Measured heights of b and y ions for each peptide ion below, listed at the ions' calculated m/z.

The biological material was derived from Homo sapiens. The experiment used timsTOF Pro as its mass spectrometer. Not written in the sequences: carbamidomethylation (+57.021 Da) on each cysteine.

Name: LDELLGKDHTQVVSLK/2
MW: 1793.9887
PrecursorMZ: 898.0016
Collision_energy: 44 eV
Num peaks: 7
229.118 65 b2
260.197 42 y2
358.161 100 b3
471.245 28 b4
584.329 31 b5
1324.758 19 y12
1437.842 17 y13

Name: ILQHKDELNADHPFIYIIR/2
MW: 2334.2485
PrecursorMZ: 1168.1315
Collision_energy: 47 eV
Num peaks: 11
288.203 36 y2
401.287 80 y3
564.350 100 y4
620.388 29 b5
735.415 67 b6
864.457 31 b7
921.556 60 y7
977.541 53 b8
1058.615 77 y8
1162.621 61 b10
1277.648 16 b11

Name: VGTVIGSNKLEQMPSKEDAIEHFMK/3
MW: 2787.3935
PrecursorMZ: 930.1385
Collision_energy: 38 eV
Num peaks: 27
258.145 70 b3
278.153 79 y2
357.213 67 b4
425.222 71 y3
470.297 52 b5
562.281 75 y4
613.841 59 b12^2
614.351 92 b7
679.361 46 b13^2
691.323 100 y5
716.350 88 y12^2
781.871 34 y13^2
835.451 27 b16^2
875.444 62 y7
957.485 26 b18^2
969.573 61 b10
990.471 35 y8
993.004 70 b19^2
1031.011 90 y17^2
1088.032 65 y18^2
1098.615 51 b11
1114.067 19 b21^2
1131.548 34 y19^2
1160.059 41 y20^2
1216.601 14 y21^2
1256.131 29 b23^2
1431.694 15 y12

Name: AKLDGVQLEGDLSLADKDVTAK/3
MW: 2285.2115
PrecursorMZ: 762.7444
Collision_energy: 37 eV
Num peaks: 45
218.150 53 y2
313.223 62 b3
319.198 32 y3
388.711 35 y7^2
413.245 36 b8^2
418.266 33 y4
424.230 33 y8^2
428.250 36 b4
480.772 35 y9^2
485.272 53 b5
524.288 38 y10^2
533.293 43 y5
563.791 17 b11^2
580.830 27 y11^2
584.340 8 b6
620.333 34 b12^2
661.388 24 y6
663.849 41 b13^2
666.854 67 y13^2
712.399 58 b7
731.375 24 y14^2
755.909 7 b15^2
776.415 67 y7
787.917 56 y15^2
813.423 33 b16^2
825.483 58 b8
847.452 76 y8
851.947 47 y16^2
877.470 7 b17^2
901.481 15 y17^2
929.991 24 y18^2
934.984 44 b18^2
954.525 20 b9
960.536 40 y9
984.518 35 b19^2
987.505 58 y19^2
1011.547 38 b10
1035.042 44 b20^2
1044.047 100 y20^2
1047.568 41 y10
1070.560 19 b21^2
1126.574 21 b11
1239.658 20 b12
1275.679 39 y12
1332.701 44 y13

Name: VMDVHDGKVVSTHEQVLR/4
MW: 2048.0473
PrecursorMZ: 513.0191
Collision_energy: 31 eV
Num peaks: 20
346.143 25 b3
387.271 45 y3
391.219 80 y6^2
441.711 55 b8^2
485.259 32 y8^2
491.245 13 b9^2
515.330 100 y4
584.328 57 y10^2
644.373 92 y5
648.375 52 y11^2
676.886 89 y12^2
734.399 61 y13^2
781.432 73 y6
881.433 13 b16^2
882.414 45 b8
882.479 79 y7
969.511 69 y8
981.482 50 b9
1068.580 13 y9
1167.648 12 y10

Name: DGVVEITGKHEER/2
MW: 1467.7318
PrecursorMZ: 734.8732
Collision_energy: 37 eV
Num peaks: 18
272.124 100 b3
304.162 48 y2
371.193 54 b4
433.204 17 y3
500.235 89 b5
570.263 84 y4
613.319 25 b6
698.358 42 y5
714.367 11 b7
755.379 84 y6
771.388 3 b8
856.427 85 y7
899.483 11 b9
969.511 32 y8
1036.542 15 b10
1098.554 42 y9
1165.585 14 b11
1197.622 17 y10

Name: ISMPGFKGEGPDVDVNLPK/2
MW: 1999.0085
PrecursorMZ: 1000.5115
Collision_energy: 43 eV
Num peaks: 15
201.123 100 b2
244.166 91 y2
357.250 28 y3
471.293 56 y4
486.238 57 b5
570.361 63 y5
633.307 22 b6
685.388 45 y6
761.401 30 b7
784.456 57 y7
818.423 63 b8
1182.600 12 y11
1216.567 24 b12
1239.622 26 y12
1430.662 11 b14

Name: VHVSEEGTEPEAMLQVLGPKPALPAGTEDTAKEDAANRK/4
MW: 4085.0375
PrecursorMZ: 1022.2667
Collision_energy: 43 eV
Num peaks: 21
237.135 55 b2
336.203 18 b3
533.246 48 b10^2
552.278 35 b5
552.294 16 y10^2
559.331 56 y5
609.807 100 y11^2
681.320 27 b6
698.806 69 b13^2
803.401 14 y7
819.377 60 b15^2
893.950 34 y17^2
931.496 39 y8
968.432 60 b9
977.995 31 y19^2
1042.043 32 y20^2
1065.485 13 b10
1090.569 39 y21^2
1119.080 86 y22^2
1175.622 83 y23^2
1225.156 64 y24^2

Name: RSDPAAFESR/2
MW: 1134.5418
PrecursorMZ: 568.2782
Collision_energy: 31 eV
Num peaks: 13
262.151 70 y2
359.167 45 b3
391.194 29 y3
456.220 100 b4
527.257 57 b5
538.262 29 y4
598.294 33 b6
609.299 77 y5
745.363 38 b7
777.389 50 y7
874.405 35 b8
961.437 32 b9
979.448 63 y9

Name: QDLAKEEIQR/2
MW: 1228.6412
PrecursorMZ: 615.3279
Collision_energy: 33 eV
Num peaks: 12
244.093 62 b2
357.177 72 b3
416.262 93 y3
428.214 56 b4
545.304 60 y4
674.347 100 y5
802.442 90 y6
873.479 83 y7
927.478 21 b8
986.563 36 y8
1055.537 31 b9
1101.590 33 y9

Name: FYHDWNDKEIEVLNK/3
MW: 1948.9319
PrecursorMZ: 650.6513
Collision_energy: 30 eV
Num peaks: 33
261.156 58 y2
311.139 29 b2
358.221 51 y6^2
374.240 81 y3
448.198 54 b3
473.308 22 y4
486.790 27 y8^2
489.691 54 b7^2
544.303 50 y9^2
553.738 68 b8^2
563.225 18 b4
601.325 9 y10^2
602.351 82 y5
618.259 50 b9^2
674.801 41 b10^2
694.364 57 y11^2
715.435 89 y6
739.323 41 b11^2
749.304 39 b5
751.878 72 y12^2
788.857 84 b12^2
820.407 100 y13^2
844.477 38 y7
845.399 36 b13^2
863.347 38 b6
901.939 32 y14^2
902.420 80 b14^2
972.572 24 y8
978.374 60 b7
1087.599 25 y9
1106.469 9 b8
1235.512 19 b9
1348.596 8 b10